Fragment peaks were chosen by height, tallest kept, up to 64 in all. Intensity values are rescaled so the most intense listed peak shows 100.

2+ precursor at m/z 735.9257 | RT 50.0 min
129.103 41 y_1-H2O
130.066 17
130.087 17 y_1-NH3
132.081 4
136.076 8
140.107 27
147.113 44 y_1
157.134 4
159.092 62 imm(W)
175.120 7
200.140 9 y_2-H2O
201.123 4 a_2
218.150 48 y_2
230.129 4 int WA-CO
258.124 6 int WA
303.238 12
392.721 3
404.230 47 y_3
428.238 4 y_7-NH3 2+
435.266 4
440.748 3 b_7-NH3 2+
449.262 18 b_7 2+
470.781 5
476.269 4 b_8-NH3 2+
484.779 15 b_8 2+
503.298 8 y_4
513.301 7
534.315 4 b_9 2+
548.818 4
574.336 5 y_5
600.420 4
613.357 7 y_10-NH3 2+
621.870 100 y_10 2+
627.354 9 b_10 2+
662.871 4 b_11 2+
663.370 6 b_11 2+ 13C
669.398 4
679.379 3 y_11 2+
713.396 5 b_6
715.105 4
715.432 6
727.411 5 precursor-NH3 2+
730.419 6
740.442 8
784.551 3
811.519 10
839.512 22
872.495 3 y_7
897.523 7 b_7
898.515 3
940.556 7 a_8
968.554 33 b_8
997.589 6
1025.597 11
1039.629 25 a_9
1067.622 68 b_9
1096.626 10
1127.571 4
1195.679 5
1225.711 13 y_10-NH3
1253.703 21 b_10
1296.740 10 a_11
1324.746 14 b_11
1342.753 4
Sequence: IDTRLNK[Propionyl]AVWAK - 90%
Formula: C67H111N19O18
Calculated monoisotopic mass: 1469.8354 Da
Mass error: +1.0 ppm
Intensity explained: 77%
Backbone bonds with an ion: 9 of 11
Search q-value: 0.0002

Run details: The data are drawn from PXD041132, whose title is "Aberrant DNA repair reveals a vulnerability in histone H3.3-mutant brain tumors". The sample under study is from Homo sapiens. Experimental condition: strain: U2OS; material: cells (histone gel bands from total extract). Digest: trypsin. The instrument in this experiment was Q Exactive HF; ions were fragmented by HCD.